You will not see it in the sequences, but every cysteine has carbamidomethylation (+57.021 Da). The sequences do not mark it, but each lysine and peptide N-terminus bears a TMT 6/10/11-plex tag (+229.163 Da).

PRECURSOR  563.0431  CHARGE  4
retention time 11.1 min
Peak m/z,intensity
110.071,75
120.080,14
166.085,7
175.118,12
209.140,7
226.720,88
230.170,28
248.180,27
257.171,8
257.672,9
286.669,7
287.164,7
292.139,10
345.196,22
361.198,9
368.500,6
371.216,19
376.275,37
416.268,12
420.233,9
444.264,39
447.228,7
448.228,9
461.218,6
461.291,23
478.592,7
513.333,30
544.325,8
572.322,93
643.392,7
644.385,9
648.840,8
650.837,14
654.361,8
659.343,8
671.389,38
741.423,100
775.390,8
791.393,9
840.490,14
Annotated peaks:
376.275: y1
513.333: y2
257.171: y2^2
741.423: y4
371.216: y4^2
840.490: y5
659.343: y10^2
345.196: b1
444.264: b2
572.322: b3
671.389: b4
650.837: y10-NH3^2
654.361: b4-NH3
416.268: a2
544.325: a3
643.392: a4
292.139: int PGH
110.071: imm. H
230.170: intact tag
Best hit: DVQVM[+15.9949]NEGPGHVPMHK
Assignment confidence: 99%
Modified residues: oxidation on M5
Calculated mass: 2248.1498 Da
Intensity explained: 66%
Measured neutral mass: 2248.143 Da
Order not fixed by the main ion series: M5-N6, E7-H11, P13-M14

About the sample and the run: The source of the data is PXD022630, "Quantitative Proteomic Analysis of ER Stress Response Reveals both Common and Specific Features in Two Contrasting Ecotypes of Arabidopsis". Species: Arabidopsis thaliana. Experimental condition: material: whole seedlings. Enzymatic digestion was performed using trypsin. These are HCD spectra acquired on Q Exactive.